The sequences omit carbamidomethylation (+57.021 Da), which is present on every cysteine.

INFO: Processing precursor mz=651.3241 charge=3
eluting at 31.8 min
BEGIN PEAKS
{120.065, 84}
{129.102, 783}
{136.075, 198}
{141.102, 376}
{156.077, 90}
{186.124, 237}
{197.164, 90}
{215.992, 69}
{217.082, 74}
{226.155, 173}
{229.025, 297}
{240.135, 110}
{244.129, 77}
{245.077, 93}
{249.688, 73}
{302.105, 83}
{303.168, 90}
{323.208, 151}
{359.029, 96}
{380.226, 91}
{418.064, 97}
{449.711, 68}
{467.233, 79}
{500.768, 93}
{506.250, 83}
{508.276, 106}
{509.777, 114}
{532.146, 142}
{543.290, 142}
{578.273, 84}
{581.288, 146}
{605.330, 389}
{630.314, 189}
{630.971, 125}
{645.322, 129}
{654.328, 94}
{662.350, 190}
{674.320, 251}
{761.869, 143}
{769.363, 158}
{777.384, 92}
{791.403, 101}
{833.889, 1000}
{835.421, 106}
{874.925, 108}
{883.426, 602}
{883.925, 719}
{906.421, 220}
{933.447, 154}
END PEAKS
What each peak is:
| m/z | ion |
|---|---|
| 120.07 | y1+ |
| 508.28 | y4+ |
| 605.33 | y5+ |
| 303.17 | y5++ |
| 662.35 | y6+ |
| 791.40 | y7+ |
| 906.42 | y8+ |
| 933.45 | b8+ |
| 467.23 | b8++ |
| 581.29 | b10++ |
| 674.32 | b12++ |
| 835.42 | b15++ |
| 240.14 | b2-H2O+ |
| 645.32 | precursor-H2O+++ |
| 323.21 | int(PPK) |
| 136.08 | Y immonium |
Potential peptides: {"KETKSEETLDEGPPKYT": 0.90}
Calculated mass: 1950.9422 Da
Precursor mass error: +4.2 ppm
Share of listed intensity explained: 27%
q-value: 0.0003
Taxon: Homo sapiens
Precursor neutral mass: 1950.950 Da
Residues whose order the peaks leave open: K1-T8, P14-K15

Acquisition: Source species: Homo sapiens. Sample conditions: material: frontal cortex; clinical group: Alzheimer's disease. Digestion protease: Lys-N. Instrument and fragmentation method: Orbitrap Eclipse, HCD.